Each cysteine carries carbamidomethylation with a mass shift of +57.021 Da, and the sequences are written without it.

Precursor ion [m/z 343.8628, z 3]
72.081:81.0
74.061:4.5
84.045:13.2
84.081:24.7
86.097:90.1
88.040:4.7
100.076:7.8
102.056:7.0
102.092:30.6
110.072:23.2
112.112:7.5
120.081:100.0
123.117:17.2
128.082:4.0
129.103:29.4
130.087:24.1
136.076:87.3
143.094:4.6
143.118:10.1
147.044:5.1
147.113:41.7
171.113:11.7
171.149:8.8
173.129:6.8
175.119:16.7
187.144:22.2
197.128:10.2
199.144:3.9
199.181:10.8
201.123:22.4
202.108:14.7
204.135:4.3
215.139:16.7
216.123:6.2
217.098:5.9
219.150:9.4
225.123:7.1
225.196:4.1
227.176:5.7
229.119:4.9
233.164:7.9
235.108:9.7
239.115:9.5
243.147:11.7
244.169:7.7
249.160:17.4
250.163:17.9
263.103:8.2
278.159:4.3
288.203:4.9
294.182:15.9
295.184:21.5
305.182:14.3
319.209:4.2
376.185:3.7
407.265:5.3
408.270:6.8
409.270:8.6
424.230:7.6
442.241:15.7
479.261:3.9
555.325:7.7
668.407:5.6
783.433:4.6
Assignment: VFDLIHTGK, 99%
Chemical formula: C48H76N12O13
Theoretical neutral mass: 1028.5655 Da
Mass error: +1.1 ppm
Cleavages seen: 7 of 8
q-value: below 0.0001
Species: Caenorhabditis elegans
Stretches of unproven order: V1-F2
Peak identities:
- imm(V), 72.081
- y1^2+, 74.061
- imm(K-NH3), 84.081
- imm(L/I), 86.097
- imm(D), 88.040
- imm(H), 110.072
- imm(F), 120.081
- y1-H2O, 129.103
- y1-NH3, 130.087
- y1, 147.113
- internal-LI-CO, 199.181
- internal-DL-CO, 201.123
- y2, 204.135
- a2, 219.150
- internal-LI, 227.176
- internal-DL, 229.119
- internal-FD-CO, 235.108
- internal-HT, 239.115
- internal-FD, 263.103
- y3, 305.182
- internal-FDL, 376.185
- y4-H2O, 424.230
- y4, 442.241
- internal-DLIH, 479.261
- y5, 555.325
- y6, 668.407
- y7, 783.433

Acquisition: The study's record names Caenorhabditis elegans and Homo sapiens. Proteolytic enzyme: trypsin. Which instrument and fragmentation? Q Exactive HF and HCD.